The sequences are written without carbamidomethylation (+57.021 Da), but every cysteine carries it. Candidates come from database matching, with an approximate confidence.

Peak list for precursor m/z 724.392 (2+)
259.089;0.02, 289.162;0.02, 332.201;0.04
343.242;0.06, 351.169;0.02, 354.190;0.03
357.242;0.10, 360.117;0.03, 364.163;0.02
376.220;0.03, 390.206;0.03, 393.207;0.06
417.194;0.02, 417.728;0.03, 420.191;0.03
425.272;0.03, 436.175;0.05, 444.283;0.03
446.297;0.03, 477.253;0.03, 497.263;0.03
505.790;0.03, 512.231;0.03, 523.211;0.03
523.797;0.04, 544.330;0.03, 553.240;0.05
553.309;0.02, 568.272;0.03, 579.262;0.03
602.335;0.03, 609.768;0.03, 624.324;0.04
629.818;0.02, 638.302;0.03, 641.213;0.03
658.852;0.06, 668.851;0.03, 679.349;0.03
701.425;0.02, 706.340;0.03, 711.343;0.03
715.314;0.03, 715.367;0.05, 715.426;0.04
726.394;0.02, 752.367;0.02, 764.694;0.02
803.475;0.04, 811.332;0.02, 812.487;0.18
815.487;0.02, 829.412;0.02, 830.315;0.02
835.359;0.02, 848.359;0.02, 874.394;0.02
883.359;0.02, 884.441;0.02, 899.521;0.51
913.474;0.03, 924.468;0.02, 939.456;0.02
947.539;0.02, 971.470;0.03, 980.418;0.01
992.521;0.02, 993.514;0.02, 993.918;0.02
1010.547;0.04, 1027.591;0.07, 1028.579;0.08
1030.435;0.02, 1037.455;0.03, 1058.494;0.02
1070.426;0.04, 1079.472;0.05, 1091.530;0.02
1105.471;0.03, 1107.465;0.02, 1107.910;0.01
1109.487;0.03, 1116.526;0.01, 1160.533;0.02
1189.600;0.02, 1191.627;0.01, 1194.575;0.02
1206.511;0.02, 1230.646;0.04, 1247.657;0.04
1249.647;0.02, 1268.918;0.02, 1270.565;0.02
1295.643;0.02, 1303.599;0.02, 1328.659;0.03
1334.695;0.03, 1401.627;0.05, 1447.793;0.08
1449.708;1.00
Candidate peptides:
1) ISGYQSPTGLSPIK 99%
Formula: C65H106N16O21
Calculated monoisotopic mass: 1446.7718 Da
Explained intensity: 24%
Bond coverage: 8 of 13
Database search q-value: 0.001
Stretches of unproven order: G3-Y4, T8-L10, P12-K14
Peak labels: y4 444.283 | y7 715.426 | y8 812.487 | y9 899.521 | y10 1027.591 | y12 1247.657 | y12²⁺ 624.324 | y13 1334.695 | b11 1091.530 | y10-NH3 1010.547 | y12-NH3 1230.646 | y13-H2O²⁺ 658.852 | b9-NH3 874.394

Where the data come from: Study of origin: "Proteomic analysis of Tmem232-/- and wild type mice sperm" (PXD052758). Sample: Mus musculus. Sample conditions: material: sperm from caudal epididymis; time: 8 weeks old; multiplexed genotypes: Tmem232 knockout and wild type. For digestion, trypsin was used. MS instrument: timsTOF Pro. The software merged each recognised isotope cluster into one peak at charge 1.